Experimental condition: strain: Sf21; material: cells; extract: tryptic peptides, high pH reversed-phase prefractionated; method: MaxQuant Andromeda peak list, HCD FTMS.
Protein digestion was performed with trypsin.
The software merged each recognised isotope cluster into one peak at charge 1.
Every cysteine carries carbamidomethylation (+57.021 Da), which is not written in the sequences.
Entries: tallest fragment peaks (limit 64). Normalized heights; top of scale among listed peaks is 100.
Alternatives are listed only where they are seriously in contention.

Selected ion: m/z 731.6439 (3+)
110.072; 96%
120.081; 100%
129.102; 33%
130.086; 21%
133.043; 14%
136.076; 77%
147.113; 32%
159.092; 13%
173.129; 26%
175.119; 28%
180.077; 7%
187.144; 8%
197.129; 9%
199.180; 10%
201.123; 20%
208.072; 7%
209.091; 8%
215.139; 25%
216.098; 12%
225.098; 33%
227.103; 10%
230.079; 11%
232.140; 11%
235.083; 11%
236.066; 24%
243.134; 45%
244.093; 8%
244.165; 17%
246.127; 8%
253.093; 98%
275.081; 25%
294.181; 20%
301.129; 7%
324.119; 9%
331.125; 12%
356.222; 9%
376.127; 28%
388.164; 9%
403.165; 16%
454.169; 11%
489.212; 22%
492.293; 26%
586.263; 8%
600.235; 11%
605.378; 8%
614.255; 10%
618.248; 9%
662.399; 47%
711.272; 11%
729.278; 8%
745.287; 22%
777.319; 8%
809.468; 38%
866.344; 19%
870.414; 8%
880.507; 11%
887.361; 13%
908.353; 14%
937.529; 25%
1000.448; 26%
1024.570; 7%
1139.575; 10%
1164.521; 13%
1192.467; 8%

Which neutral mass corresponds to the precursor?
2191.910 Da, from (m/z − 1.00728) × 3.

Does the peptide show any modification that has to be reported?
Nope.

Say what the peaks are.
147.113 is y(1) +K, 294.181 is y(2) +F, 870.414 is y(6), 1164.521 is y(8) +YM, 253.093 is b(2) +DH, 729.278 is b(6), 866.344 is b(7) +H, 1192.467 is b(9) +YY, 129.102 is y(1)-H2O, 130.086 is y(1)-NH3, 235.083 is b(2)-H2O, 711.272 is b(6)-H2O, 225.098 is a(2), 209.091 is int. PE-H2O, 216.098 is int. NE-CO, 227.103 is int. PE, 244.093 is int. NE, 301.129 is int. YH, 388.164 is int. SYH, 614.255 is int. PESYH, 777.319 is int. PESYHY, 110.072 is imm. H, 120.081 is imm. F, 136.076 is imm. Y, 159.092 is imm. W

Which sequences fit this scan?
1) DHPESYHYYMWNEFFK [firm]

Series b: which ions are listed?
b2, b6, b7 and b9.

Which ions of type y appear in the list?
y1, y2, y6 and y8.